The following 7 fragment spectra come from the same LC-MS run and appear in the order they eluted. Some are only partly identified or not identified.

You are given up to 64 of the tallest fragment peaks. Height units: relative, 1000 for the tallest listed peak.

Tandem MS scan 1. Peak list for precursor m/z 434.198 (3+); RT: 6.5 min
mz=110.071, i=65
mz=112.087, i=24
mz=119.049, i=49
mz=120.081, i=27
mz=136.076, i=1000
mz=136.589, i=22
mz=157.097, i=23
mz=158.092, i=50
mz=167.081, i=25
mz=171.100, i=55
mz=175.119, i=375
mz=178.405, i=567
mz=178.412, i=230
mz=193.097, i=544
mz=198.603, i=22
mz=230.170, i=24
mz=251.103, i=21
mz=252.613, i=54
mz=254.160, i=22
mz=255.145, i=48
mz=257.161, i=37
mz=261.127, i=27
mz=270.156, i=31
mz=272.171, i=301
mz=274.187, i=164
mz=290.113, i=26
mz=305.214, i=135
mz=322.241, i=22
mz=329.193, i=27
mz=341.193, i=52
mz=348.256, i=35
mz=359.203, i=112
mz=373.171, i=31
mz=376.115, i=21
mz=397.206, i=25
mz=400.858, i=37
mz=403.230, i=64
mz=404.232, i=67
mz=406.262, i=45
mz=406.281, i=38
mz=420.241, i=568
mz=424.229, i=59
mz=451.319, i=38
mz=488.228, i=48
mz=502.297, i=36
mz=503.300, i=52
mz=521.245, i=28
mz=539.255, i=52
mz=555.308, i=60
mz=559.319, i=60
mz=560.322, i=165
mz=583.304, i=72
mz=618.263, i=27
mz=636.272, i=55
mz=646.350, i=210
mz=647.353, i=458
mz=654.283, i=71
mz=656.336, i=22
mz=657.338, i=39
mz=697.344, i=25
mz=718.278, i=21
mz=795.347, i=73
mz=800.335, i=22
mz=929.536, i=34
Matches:
  [TMTpro]-DYD[Dehydrated]DM[Oxidation]SPR (0.45)
  [TMTpro]-DYDD[Dehydrated]M[Oxidation]SPR (0.40)
  [TMTpro]-DYDDM[Oxidation]S[Dehydrated]PR (0.05)
Too few site-determining ions to place the modification firmly.
Source protein: Heterogeneous nuclear ribonucleoprotein K (HNRNPK, P61978)
Peaks accounted for for the leading candidate: {"immonium Y": 136.076, "b1+": 420.241, "y1+": 175.119, "y2+": 272.171, "tag ion": 305.214, "y3+": 359.203, "b4+": 795.347, "b2+": 583.304, "y6-CH4SO+": 654.283, "a2+": 555.308, "y3-H2O++": 171.100, "y3-H2O+": 341.193, "y1-NH3+": 158.092, "y2-NH3+": 255.145, "y4-H2O+": 488.228, "immonium R-NH3": 112.087, "y2-H2O+": 254.160, "y2++": 136.589, "YD[Dehydrated]D internal": 376.115, "y6+": 718.278}

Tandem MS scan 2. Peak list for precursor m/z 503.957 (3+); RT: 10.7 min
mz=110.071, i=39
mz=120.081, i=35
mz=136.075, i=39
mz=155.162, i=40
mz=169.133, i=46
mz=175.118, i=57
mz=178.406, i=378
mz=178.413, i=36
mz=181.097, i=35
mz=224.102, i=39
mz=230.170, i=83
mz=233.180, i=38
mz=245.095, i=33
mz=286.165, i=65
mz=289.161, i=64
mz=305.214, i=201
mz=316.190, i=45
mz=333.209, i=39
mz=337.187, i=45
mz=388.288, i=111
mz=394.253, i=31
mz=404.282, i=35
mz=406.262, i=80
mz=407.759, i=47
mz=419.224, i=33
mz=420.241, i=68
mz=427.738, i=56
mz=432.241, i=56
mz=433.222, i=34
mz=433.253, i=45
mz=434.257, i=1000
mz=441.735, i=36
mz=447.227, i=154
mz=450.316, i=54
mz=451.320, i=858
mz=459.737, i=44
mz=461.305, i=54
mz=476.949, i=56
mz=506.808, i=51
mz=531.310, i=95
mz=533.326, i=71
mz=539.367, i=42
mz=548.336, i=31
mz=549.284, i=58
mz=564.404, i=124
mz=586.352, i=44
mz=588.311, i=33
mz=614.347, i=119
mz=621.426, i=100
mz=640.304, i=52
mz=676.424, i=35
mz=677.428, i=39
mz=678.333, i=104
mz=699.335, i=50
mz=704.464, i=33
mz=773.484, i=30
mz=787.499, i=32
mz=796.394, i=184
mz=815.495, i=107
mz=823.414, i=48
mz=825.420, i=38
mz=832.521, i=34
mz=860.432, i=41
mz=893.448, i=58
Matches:
  [TMTpro]-EPM[Oxidation]QT[Dehydrated]GIK[TMTpro] (0.90)
Calculated monoisotopic mass: 1508.8518 Da | Share of listed intensity explained: 48% | Source protein: ATP synthase F(1) complex subunit alpha, mitochondrial (ATP5F1A, P25705)
Peaks accounted for: {"b1+": 434.257, "y1+": 451.320, "tag ion": 305.214, "y2+": 564.404, "b3-CH4SO+": 614.347, "y5-NH3+": 815.495, "y3+": 621.426, "b2+": 531.310, "a1+": 406.262, "y5-H2O++": 407.759, "y5+": 832.521, "PM[Oxidation] internal": 245.095, "y4+": 704.464}

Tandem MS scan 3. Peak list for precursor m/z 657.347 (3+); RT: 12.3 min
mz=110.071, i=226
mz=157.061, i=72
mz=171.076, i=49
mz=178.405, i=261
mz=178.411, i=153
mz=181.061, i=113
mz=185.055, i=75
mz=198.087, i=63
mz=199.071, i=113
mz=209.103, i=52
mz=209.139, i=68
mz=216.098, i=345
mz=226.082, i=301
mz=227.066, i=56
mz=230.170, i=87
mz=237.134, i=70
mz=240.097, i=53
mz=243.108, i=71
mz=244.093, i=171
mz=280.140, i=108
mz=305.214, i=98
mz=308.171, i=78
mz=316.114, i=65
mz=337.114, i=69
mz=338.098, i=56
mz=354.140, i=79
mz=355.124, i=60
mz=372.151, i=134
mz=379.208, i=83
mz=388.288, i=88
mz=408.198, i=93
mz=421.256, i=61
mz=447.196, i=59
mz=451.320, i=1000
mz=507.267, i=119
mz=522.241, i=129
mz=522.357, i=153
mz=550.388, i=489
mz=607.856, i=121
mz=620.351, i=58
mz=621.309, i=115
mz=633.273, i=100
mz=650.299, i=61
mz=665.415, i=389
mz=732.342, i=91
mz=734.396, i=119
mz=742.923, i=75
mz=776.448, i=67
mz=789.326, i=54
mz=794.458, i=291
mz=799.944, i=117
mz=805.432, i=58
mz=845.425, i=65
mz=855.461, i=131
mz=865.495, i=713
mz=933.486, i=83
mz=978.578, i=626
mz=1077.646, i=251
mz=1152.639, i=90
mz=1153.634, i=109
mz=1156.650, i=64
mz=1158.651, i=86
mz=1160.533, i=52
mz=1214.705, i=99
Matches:
  NEQNGAAAHVIAEDVK[TMTpro] (0.99)
Calculated monoisotopic mass: 1969.0190 Da | Share of listed intensity explained: 69% | Source protein: DNA-directed RNA polymerase II subunit RPB1 (POLR2A, P24928)
Peaks accounted for: {"y1+": 451.320, "y5+": 865.495, "y6+": 978.578, "y2+": 550.388, "y3+": 665.415, "a2+": 216.098, "b2-H2O+": 226.082, "y4+": 794.458, "y7+": 1077.646, "immonium H": 110.071, "b2+": 244.093, "b3+": 372.151, "y14-NH3++": 855.461, "y8++": 607.856, "y13++": 799.944, "AAH internal": 280.140, "y8+": 1214.705, "tag ion": 305.214, "AAHV internal": 379.208, "b3-H2O+": 354.140, "AHV internal": 308.171, "y12++": 742.923, "QN internal": 243.108, "HV internal": 237.134, "HV-CO internal": 209.139, "y4-H2O+": 776.448, "AED internal": 316.114, "AHVI internal": 421.256, "b3-NH3+": 355.124, "b9++": 447.196, "b2-NH3+": 227.066, "AH internal": 209.103}

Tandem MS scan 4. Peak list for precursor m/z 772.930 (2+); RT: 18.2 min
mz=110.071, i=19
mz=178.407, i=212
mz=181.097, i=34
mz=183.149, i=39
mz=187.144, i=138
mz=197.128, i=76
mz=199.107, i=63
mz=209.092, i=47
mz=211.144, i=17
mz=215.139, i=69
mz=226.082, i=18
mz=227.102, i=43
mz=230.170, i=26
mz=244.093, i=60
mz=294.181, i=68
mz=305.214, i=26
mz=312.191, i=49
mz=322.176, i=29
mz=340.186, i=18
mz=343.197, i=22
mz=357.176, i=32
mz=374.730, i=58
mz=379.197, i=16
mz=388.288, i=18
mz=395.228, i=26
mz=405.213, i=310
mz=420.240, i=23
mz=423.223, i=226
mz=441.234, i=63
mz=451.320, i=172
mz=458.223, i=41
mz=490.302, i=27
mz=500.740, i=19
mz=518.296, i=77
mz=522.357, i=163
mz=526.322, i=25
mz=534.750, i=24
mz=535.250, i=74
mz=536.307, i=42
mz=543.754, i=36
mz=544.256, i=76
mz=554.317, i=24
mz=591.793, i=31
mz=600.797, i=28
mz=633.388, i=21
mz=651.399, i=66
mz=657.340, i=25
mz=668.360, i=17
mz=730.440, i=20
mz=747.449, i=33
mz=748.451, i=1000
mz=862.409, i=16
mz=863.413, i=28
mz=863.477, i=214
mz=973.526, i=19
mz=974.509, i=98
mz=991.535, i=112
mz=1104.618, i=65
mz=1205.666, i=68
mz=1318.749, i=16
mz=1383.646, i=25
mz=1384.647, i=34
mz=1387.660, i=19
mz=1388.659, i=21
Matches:
  EPITLQDPEAK[TMTpro] (0.99)
Calculated monoisotopic mass: 1543.8418 Da | Share of listed intensity explained: 69% | Source protein: NADH-cytochrome b5 reductase 2 (CYB5R2, Q6BCY4)
Peaks accounted for: {"y4+": 748.451, "b4-H2O+": 423.223, "y5+": 863.477, "y1+": 451.320, "y2+": 522.357, "IT-CO internal": 187.144, "y6+": 991.535, "y6-NH3+": 974.509, "IT-H2O internal": 197.128, "IT internal": 215.139, "y8+": 1205.666, "y3+": 651.399, "y7+": 1104.618, "b4+": 441.234, "a2+": 199.107, "QD internal": 244.093, "a3+": 312.191, "b2-H2O+": 209.092, "b2+": 227.102, "b5-H2O+": 536.307, "TLQD internal": 458.223, "PI-CO internal": 183.149, "LQD internal": 357.176, "b3-H2O+": 322.176, "tag ion": 305.214, "a5+": 526.322, "b5+": 554.317, "TLQ internal": 343.197, "y3-H2O+": 633.388, "y4-H2O+": 730.440, "y6-H2O+": 973.526, "b3+": 340.186, "PITLQD internal": 668.360, "PI internal": 211.144, "y9+": 1318.749}

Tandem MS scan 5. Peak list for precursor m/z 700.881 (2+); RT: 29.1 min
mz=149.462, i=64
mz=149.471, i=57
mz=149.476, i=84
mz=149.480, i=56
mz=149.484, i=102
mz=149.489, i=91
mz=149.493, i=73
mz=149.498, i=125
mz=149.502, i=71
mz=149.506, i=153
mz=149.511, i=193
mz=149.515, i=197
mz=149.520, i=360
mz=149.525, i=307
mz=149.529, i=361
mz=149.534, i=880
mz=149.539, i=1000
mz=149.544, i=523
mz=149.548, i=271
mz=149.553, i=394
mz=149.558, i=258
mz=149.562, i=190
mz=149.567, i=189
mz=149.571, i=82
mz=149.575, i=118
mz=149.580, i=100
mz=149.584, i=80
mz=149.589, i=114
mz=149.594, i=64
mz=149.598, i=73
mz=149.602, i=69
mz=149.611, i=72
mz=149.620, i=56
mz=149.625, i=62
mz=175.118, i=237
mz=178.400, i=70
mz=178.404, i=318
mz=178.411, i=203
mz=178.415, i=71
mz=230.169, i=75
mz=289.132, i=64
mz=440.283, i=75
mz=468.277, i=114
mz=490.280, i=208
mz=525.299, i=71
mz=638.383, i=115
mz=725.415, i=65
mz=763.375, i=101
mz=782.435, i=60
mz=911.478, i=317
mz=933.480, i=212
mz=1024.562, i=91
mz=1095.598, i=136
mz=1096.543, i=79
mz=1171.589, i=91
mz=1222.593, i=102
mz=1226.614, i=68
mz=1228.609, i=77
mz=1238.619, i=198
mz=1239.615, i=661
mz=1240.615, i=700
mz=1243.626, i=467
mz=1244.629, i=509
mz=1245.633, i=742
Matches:
  [TMTpro]-YGISGELAMR (0.90)
Calculated monoisotopic mass: 1399.7454 Da | Share of listed intensity explained: 14% | Source protein: ATP-binding cassette sub-family F member 3 (ABCF3, Q9NUQ8)
Peaks accounted for: {"b6+": 911.478, "y1+": 175.118, "y9+": 933.480, "y4+": 490.280, "b8+": 1095.598, "b3+": 638.383, "b1+": 468.277, "y7+": 763.375, "b7+": 1024.562, "a1+": 440.283, "b2+": 525.299, "b4+": 725.415, "y2-NH3+": 289.132, "b5+": 782.435}

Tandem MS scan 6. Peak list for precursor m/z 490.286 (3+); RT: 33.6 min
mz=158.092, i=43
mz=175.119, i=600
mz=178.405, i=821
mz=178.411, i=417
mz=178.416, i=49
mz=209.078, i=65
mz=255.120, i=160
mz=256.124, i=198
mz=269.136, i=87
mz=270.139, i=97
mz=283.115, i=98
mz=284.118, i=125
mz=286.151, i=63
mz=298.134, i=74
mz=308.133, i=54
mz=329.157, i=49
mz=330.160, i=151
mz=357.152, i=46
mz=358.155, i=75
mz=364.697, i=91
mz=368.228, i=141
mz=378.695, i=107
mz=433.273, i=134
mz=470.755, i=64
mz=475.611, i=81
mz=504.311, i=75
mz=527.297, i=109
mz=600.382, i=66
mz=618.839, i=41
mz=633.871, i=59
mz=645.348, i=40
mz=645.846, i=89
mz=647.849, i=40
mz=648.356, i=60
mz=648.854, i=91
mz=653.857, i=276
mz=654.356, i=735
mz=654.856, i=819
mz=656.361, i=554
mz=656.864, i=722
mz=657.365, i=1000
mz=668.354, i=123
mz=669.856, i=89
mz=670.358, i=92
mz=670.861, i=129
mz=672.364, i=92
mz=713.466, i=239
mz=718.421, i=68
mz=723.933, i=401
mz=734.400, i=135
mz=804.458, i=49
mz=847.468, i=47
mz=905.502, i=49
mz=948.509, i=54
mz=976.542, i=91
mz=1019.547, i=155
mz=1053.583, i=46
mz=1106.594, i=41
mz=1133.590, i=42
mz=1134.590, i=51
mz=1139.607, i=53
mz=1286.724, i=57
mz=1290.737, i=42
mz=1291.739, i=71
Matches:
  [TMTpro]-QATELALLQR with a sodium ion in place of a proton (+21.982 Da) (unlocalised) (0.40)
  none of these (0.60)
Peaks accounted for: {"y1+": 175.119, "y6+": 713.466, "y9-NH3+": 1019.547, "b1+": 433.273, "b2+": 504.311, "y5+": 600.382, "y2-NH3+": 286.151, "y8-NH3+": 948.509, "y7-NH3+": 847.468, "b7+": 1053.583, "y1-NH3+": 158.092}

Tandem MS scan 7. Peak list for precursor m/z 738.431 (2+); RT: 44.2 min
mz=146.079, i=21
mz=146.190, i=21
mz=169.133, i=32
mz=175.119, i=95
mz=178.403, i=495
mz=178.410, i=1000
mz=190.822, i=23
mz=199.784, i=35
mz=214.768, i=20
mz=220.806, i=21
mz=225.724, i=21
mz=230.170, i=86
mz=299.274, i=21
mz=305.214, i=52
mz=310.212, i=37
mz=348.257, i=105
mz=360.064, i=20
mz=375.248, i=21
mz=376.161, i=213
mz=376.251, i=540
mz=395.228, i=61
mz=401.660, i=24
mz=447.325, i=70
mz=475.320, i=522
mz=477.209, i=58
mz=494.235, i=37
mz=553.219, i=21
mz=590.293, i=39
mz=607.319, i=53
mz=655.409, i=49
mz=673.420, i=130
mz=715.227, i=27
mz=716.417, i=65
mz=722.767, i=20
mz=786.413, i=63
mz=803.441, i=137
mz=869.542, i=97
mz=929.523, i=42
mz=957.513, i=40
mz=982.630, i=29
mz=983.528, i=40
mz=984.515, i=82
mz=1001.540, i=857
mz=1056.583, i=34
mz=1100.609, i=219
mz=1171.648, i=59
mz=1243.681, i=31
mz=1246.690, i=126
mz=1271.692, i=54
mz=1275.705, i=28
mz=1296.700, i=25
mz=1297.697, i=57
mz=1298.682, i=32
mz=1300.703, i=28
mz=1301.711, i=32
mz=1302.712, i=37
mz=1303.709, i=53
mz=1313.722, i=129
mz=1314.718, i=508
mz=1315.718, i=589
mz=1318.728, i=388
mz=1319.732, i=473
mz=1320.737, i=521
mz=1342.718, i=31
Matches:
  [TMTpro]-AVPTPVITW[Dioxidation]R (0.90)
Calculated monoisotopic mass: 1474.8469 Da | Share of listed intensity explained: 40% | Source protein: Insulin-like growth factor-binding protein-like 1 (IGFBPL1, Q8WX77)
Peaks accounted for: {"y8+": 1001.540, "b1+": 376.251, "b2+": 475.320, "y9+": 1100.609, "y2-NH3+": 376.161, "y6+": 803.441, "b4+": 673.420, "a1+": 348.257, "b6+": 869.542, "y1+": 175.119, "y8-NH3+": 984.515, "a2+": 447.325, "y6-NH3+": 786.413, "VPTP internal": 395.228, "y3-NH3+": 477.209, "y4+": 607.319, "tag ion": 305.214, "b4-H2O+": 655.409, "y8-H2O+": 983.528, "y4-NH3+": 590.293, "y3+": 494.235, "PVI internal": 310.212, "b7+": 982.630}

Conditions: The sample material stems from Homo sapiens. The enzyme used for digestion was trypsin. Acquisition details: instrument Orbitrap Fusion Lumos, fragmentation HCD.